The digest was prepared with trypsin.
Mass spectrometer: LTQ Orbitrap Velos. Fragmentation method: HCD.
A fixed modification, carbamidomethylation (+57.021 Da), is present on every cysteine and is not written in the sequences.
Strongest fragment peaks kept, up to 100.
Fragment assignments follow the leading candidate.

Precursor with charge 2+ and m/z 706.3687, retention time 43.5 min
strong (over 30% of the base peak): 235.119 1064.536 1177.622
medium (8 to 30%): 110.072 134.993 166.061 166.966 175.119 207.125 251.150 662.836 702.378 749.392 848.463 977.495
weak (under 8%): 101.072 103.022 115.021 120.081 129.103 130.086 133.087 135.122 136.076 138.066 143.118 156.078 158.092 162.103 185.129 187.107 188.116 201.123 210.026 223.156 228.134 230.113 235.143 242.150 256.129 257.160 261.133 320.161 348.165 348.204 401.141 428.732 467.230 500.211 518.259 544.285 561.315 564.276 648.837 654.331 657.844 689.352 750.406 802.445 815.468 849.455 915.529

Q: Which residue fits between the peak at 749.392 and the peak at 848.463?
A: The separation is 99.071, consistent with valine (V) at residue mass 99.068.

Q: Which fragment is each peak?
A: y1 +R 175.119, y5 561.315, y7 +TS 749.392, y8 +V 848.463, y10 +SE 1064.536, y11 +L 1177.622, y12²⁺ +H 657.844, b2 +PH 235.119, b3 +L 348.204, b5 +SE 564.276, y1-NH3 158.092, y5-NH3 544.285, y12-H2O²⁺ 648.837, a2 207.125, LS internal 201.123, HL-CO internal 223.156, HL internal 251.150, immonium H 110.072, immonium F 120.081

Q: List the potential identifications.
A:
* PHLSEVTSPFAAR (99%)

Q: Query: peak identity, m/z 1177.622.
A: m/z 1177.622, ion y11, the last 11 residues (LSEVTSPFAAR), charge 1+.

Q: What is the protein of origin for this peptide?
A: MORC family CW-type zinc finger protein 3 (Morc3, F7BJB9), residues 514 to 526.

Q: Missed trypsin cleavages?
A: Zero missed sites.